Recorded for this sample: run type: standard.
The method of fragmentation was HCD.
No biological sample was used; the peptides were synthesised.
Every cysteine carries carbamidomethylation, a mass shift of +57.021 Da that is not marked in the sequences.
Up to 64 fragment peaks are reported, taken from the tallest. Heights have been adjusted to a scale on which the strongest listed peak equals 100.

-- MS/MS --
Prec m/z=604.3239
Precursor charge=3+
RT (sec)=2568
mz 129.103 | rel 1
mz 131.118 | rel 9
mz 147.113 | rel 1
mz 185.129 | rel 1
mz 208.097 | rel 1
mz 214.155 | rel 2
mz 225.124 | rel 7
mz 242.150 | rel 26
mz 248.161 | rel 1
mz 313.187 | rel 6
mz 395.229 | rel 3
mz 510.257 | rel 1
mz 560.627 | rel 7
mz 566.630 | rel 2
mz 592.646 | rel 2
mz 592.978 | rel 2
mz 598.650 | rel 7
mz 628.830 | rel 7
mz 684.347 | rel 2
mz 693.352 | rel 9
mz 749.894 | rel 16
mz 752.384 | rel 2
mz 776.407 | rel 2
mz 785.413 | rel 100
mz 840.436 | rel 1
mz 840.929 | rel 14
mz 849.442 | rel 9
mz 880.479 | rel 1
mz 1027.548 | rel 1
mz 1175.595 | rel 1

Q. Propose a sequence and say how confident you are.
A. LQALETQFKELDFTK, probability 0.99

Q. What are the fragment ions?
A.
mz,ion
129.103,y1-H2O
147.113,y1
185.129,internal-AL
214.155,a2
225.124,b2-NH3
242.150,b2
248.161,y2
313.187,b3
395.229,y3
510.257,y4
566.630,y14³⁺
598.650,p-NH3³⁺
628.830,y10²⁺
684.347,y11-H2O²⁺
693.352,y11²⁺
749.894,y12²⁺
752.384,y6
776.407,y13-H2O²⁺
785.413,y13²⁺
840.436,y14-H2O²⁺
840.929,y14-NH3²⁺
849.442,y14²⁺
880.479,y7
1027.548,y8